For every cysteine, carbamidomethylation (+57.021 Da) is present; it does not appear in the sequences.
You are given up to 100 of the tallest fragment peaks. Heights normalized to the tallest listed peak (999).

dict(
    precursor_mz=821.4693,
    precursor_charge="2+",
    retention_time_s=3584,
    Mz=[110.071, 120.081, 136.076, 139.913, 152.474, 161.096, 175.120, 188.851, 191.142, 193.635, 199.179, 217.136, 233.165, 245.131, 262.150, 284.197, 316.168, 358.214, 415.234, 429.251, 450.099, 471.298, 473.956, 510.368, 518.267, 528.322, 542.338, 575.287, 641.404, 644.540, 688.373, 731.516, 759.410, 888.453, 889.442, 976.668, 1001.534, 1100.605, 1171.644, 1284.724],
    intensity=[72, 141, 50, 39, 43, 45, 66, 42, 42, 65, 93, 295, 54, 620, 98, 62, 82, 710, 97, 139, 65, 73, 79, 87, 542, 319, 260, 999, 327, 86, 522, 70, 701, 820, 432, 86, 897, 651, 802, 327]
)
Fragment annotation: 175.120 [y1+]; 217.136 [a2+]; 245.131 [b2+]; 262.150 [y2+]; 284.197 [int. IAV]; 358.214 [b3+]; 471.298 [b4+]; 518.267 [y5+]; 542.338 [b5+]; 575.287 [y6+]; 641.404 [b6+]; 688.373 [y7+]; 759.410 [y8+]; 888.453 [y9+]; 1001.534 [y10+]; 1100.605 [y11+]; 1171.644 [y12+]; 1284.724 [y13+]
ID: MLLIAVLEAIGGQASR - near certain
Mods: none; Monoisotopic mass: 1640.9284 Da; Explained intensity: 80%; Cleavages seen: 12 of 15; From protein: Importin-13 (IPO13, O94829); Protein positions: 864-879; Protein's organism: Homo sapiens; Observed mass: 1640.924 Da; Order taken from the database: M1-L2, G12-A14

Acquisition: Organism(s): Homo sapiens. Enzymatic digestion was performed using trypsin. Fragmentation by HCD.